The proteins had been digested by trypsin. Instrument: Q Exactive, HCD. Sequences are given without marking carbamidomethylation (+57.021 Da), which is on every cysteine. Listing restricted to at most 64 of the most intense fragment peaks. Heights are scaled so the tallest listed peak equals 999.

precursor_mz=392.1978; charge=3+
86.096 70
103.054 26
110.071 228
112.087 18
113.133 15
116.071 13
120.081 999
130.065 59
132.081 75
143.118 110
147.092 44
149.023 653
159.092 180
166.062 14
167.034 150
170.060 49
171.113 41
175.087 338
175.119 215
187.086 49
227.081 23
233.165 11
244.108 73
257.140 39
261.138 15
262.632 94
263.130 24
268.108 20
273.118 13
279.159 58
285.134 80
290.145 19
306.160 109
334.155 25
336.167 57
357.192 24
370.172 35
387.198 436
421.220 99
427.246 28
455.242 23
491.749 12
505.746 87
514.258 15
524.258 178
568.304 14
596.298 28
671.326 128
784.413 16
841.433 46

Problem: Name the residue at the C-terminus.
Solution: R (arginine).

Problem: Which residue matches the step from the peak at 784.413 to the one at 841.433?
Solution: The observed gap, 57.020, agrees with the residue mass of glycine (G), 57.021.

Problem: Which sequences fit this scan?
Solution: FWGLFHPDR (firm)

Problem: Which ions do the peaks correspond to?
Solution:
| m/z | ion |
|---|---|
| 175.119 | y(1) |
| 290.145 | y(2) |
| 387.198 | y(3) |
| 524.258 | y(4) |
| 262.632 | y(4)^2+ |
| 671.326 | y(5) |
| 336.167 | y(5)^2+ |
| 784.413 | y(6) |
| 841.433 | y(7) |
| 421.220 | y(7)^2+ |
| 514.258 | y(8)^2+ |
| 334.155 | b(2) |
| 273.118 | y(2)-NH3 |
| 370.172 | y(3)-NH3 |
| 505.746 | y(8)-NH3^2+ |
| 306.160 | a(2) |
| 143.118 | int GL-CO |
| 171.113 | int GL |
| 244.108 | int WG |
| 257.140 | int FH-CO |
| 285.134 | int FH |
| 357.192 | int WGL |
| 455.242 | int GLFH |
| 86.096 | imm. L/I |
| 110.071 | imm. H |
| 112.087 | imm. R-NH3 |
| 120.081 | imm. F |
| 159.092 | imm. W |

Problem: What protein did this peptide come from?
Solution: Glucan endo-1,3-beta-glucosidase, acidic isoform (BG2, P33157, Arabidopsis thaliana), residues 322 to 330 (not unique: other genes encoding it, 3).

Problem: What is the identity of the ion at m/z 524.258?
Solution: The ion y(4) accounts for m/z 524.258: the last 4 residues (HPDR), charge 1+.